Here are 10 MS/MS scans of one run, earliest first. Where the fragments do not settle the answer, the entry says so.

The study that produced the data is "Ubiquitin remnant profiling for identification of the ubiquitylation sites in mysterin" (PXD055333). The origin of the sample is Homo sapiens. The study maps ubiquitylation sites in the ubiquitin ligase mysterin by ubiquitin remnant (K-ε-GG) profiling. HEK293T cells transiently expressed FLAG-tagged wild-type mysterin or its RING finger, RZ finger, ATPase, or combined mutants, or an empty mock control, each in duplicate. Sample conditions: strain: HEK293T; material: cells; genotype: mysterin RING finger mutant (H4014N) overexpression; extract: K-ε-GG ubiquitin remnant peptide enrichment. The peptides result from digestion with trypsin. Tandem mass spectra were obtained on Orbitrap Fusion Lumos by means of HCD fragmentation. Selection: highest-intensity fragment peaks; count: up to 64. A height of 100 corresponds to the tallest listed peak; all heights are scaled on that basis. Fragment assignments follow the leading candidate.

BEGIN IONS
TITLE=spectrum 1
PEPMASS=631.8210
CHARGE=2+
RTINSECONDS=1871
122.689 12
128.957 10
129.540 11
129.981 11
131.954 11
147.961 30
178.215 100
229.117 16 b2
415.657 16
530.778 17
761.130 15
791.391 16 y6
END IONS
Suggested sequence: VETAADGK(+114.04)TTR
Conf.: uncertain

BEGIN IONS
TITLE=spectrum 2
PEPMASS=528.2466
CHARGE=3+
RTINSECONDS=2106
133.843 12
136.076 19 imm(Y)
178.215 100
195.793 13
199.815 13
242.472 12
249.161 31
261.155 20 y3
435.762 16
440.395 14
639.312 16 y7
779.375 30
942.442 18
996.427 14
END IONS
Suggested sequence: HASQK(+114.04)DYSSGFGGK
Conf.: uncertain

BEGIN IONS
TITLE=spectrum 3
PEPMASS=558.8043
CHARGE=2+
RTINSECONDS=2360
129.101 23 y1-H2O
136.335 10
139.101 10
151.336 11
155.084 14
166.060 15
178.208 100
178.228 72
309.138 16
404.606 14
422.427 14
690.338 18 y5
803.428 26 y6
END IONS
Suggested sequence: KANLEREEK
Conf.: probable
Mods: none; Chemical formula: C46H81N15O17

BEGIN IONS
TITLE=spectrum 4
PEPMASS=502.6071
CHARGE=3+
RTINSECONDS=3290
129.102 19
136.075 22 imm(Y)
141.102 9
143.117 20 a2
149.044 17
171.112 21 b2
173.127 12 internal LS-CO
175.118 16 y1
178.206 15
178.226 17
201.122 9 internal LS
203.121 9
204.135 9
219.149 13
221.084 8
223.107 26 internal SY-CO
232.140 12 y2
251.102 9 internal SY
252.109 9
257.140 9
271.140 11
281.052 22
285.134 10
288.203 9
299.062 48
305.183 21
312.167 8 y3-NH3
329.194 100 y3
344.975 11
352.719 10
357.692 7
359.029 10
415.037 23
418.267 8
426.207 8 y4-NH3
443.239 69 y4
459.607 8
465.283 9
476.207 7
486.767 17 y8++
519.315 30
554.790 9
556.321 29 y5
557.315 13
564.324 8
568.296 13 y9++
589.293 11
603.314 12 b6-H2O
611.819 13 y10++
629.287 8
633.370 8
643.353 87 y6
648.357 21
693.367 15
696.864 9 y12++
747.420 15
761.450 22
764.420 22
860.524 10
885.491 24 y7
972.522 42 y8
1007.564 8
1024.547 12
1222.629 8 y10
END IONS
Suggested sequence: LGLSYSK(+114.04)SLNPGR
Conf.: secure
Mods: a diglycine remnant of ubiquitin on K7; Chemical formula: C65H108N20O21

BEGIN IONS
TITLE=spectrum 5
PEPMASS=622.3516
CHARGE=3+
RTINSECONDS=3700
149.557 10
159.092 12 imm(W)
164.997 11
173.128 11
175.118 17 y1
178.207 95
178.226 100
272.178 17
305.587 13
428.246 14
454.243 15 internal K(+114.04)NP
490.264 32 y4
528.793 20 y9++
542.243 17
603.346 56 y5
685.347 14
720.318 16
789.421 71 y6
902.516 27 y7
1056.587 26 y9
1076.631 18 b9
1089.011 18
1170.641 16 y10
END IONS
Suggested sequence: LK(+114.04)NPKNPGLWLESVR
Conf.: uncertain
Alternatives: LKNPK(+114.04)NPGLWLESVR - uncertain

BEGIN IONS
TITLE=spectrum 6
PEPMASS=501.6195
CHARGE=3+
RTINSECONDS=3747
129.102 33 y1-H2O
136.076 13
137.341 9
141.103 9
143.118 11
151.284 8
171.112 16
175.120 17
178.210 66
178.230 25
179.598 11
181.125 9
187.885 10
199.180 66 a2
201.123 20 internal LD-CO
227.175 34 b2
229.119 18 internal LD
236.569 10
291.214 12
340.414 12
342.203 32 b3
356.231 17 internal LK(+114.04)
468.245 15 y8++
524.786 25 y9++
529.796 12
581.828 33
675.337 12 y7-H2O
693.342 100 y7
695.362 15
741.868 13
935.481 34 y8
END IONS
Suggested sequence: ILDLLK(+114.04)GTEASTK
Conf.: probable
Mods: a diglycine remnant of ubiquitin on K6; Chemical formula: C65H115N17O23

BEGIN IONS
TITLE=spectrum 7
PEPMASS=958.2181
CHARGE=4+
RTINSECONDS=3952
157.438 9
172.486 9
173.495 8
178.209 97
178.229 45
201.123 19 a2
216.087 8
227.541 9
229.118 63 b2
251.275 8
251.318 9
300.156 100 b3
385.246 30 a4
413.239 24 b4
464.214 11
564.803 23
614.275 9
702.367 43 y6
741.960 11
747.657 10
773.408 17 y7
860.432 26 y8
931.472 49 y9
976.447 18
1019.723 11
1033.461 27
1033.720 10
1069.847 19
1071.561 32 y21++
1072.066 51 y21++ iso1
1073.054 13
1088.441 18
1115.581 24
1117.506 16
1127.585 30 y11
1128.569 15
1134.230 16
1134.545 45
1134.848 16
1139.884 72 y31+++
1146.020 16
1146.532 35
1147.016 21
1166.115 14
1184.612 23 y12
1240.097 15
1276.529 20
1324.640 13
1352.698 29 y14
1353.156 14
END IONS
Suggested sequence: VEAIPNC(+57.02)K(+114.04)SEEETSPLVTHQNPAGPVASAPELESK
Conf.: probable
Mods: carbamidomethylation on C7 and a diglycine remnant of ubiquitin on K8; Chemical formula: C162H261N45O60S

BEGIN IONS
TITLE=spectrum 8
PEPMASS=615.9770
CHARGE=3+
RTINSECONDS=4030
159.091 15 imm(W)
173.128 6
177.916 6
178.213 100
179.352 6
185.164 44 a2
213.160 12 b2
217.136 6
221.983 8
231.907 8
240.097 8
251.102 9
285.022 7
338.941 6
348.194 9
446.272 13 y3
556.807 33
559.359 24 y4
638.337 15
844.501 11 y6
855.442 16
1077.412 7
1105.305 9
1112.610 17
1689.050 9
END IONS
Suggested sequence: VLDDMEGNQWVLGK(+114.04)K
Conf.: favoured
Alternatives: VLDDMEGNQWVLGKK(+114.04) - outside chance

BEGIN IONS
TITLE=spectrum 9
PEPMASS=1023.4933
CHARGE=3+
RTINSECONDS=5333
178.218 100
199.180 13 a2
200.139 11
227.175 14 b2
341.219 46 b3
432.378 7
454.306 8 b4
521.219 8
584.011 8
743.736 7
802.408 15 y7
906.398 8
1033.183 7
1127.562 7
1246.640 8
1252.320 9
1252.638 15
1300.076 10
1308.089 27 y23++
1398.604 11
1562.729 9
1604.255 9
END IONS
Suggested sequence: LINLPEDYSSLINQASNFSC(+57.02)PK(+114.04)SGGDK
Conf.: uncertain
Alternatives: LINLPEDYSSLINQASNFSC(+57.02)PKSGGDK(+114.04) - outside chance

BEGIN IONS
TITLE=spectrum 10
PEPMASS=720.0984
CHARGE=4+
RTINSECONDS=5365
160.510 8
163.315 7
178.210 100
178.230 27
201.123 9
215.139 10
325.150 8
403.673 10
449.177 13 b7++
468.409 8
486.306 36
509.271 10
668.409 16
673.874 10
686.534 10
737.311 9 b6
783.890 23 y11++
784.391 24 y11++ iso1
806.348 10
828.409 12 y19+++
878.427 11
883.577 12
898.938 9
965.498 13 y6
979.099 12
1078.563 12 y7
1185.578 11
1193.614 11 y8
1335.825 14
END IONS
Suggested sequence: HEQVENC(+57.02)LLTSPFEDIFK(+114.04)QC(+57.02)LR
Conf.: probable
Mods: carbamidomethylation on C7, a diglycine remnant of ubiquitin on K18 and carbamidomethylation on C20; Chemical formula: C124H193N35O40S2